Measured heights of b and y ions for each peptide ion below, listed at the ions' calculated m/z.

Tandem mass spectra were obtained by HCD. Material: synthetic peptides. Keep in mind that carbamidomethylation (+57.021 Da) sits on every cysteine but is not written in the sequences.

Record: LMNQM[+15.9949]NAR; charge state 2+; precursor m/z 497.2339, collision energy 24
175.119 5 y1
245.132 29 b2
246.156 3 y2
318.150 3 y5(2+)
359.175 6 b3
360.199 8 y3
375.172 42 y6(2+)
440.692 31 y7(2+)
487.233 2 b4
507.234 15 y4
634.269 1 b5
635.293 18 y5
748.312 1 b6
749.336 100 y6
819.349 1 b7
880.376 15 y7

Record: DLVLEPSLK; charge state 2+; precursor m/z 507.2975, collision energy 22
147.113 2 y1
229.118 86 b2
260.197 1 y2
328.187 47 b3
343.708 1 y6(2+)
347.229 1 y3
393.242 28 y7(2+)
441.271 8 b4
444.282 21 y4
449.784 1 y8(2+)
570.313 4 b5
573.324 26 y5
686.408 100 y6
754.398 1 b7
785.477 59 y7
867.482 1 b8

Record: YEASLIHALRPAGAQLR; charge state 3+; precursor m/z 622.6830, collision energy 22
175.119 3 y1
288.203 2 y2
293.113 32 b2
364.150 10 b3
434.759 6 y8(2+)
451.182 5 b4
491.301 5 y9(2+)
526.820 13 y10(2+)
564.266 5 b5
577.819 15 b10(2+)
595.349 37 y11(2+)
626.346 2 b11(2+)
651.891 34 y12(2+)
661.864 2 b12(2+)
677.350 2 b6
708.433 16 y13(2+)
712.410 11 y7
751.949 37 y14(2+)
787.468 100 y15(2+)
814.409 4 b7
846.465 4 b16(2+)
851.989 13 y16(2+)
885.446 3 b8

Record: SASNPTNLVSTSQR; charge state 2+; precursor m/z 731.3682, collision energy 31
159.076 35 b2
175.119 12 y1
246.108 11 b3
360.151 13 b4
390.210 11 y3
491.257 12 y4
551.796 64 y10(2+)
578.289 81 y5
608.818 13 y11(2+)
652.334 6 y12(2+)
677.358 67 y6
785.379 6 b8
790.442 27 y7
904.485 34 y8
1005.532 22 y9
1102.585 100 y10
1216.628 8 y11

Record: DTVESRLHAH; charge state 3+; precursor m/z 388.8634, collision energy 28
156.077 100 y1
182.590 1 y3(2+)
217.082 19 b2
227.114 27 y2
316.150 1 b3
317.183 1 y5(2+)
360.699 29 y6(2+)
364.173 3 y3
425.220 56 y7(2+)
469.738 1 b8(2+)
474.754 59 y8(2+)
477.257 2 y4
505.257 1 b9(2+)
525.278 5 y9(2+)
633.358 1 y5
688.326 1 b6
720.390 6 y6
801.410 1 b7
849.433 6 y7

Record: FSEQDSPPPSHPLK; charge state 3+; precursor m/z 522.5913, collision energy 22
147.113 3 y1
235.108 21 b2
247.658 1 y4(2+)
260.197 1 y2
339.700 1 y6(2+)
357.250 6 y3
364.150 4 b3
388.227 15 y7(2+)
436.753 100 y8(2+)
480.269 20 y9(2+)
492.209 7 b4
494.309 2 y4
537.783 14 y10(2+)
581.341 3 y5
601.812 18 y11(2+)
605.262 3 b11(2+)
607.236 17 b5
666.333 53 y12(2+)
678.393 68 y6
694.268 40 b6
709.849 54 y13(2+)
775.446 64 y7
791.321 15 b7
872.499 17 y8
959.531 2 y9
1074.558 2 y10

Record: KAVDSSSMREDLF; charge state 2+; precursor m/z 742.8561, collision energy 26
166.086 9 y1
200.139 26 b2
279.170 7 y2
299.208 29 b3
414.235 50 b4
481.740 2 b9(2+)
501.267 8 b5
523.240 1 y4
546.261 6 b10(2+)
588.299 6 b6
603.775 100 b11(2+)
643.290 2 y11(2+)
660.317 100 b12(2+)
675.331 2 b7
678.809 2 y12(2+)
679.341 7 y5
806.371 3 b8
810.381 5 y6
897.413 11 y7
962.472 2 b9
984.445 16 y8
1071.478 44 y9
1091.515 1 b10
1186.505 35 y10
1206.542 2 b11
1285.573 19 y11
1356.610 8 y12

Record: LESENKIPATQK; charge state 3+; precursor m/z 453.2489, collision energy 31
147.113 13 y1
243.134 21 b2
272.658 19 y5(2+)
275.171 5 y2
330.166 3 b3
376.219 12 y3
450.269 6 y8(2+)
456.245 8 b8(2+)
459.209 11 b4
544.309 100 y5
558.306 35 y10(2+)
573.251 3 b5
622.828 19 y11(2+)
657.393 10 y6
701.346 14 b6
814.430 2 b7
899.531 3 y8

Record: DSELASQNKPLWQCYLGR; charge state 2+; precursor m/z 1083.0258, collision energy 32
175.119 6 y1
203.066 4 b2
232.140 11 y2
332.109 29 b3
345.224 6 y3
445.193 19 b4
508.288 6 y4
516.230 13 b5
603.262 5 b6
660.848 2 y10(2+)
668.318 11 y5
717.869 2 y11(2+)
731.321 3 b7
781.898 1 y12(2+)
796.377 17 y6
825.414 10 y13(2+)
845.364 3 b8
860.933 7 y14(2+)
917.475 7 y15(2+)
973.458 3 b9
981.996 2 y16(2+)
982.456 16 y7
1025.512 9 y17(2+)
1070.511 1 b10
1095.540 5 y8
1183.595 1 b11
1192.593 100 y9
1320.688 12 y10
1369.675 2 b12
1434.731 14 y11
1562.790 5 y12
1649.822 9 y13
1720.859 6 y14
1833.943 1 y15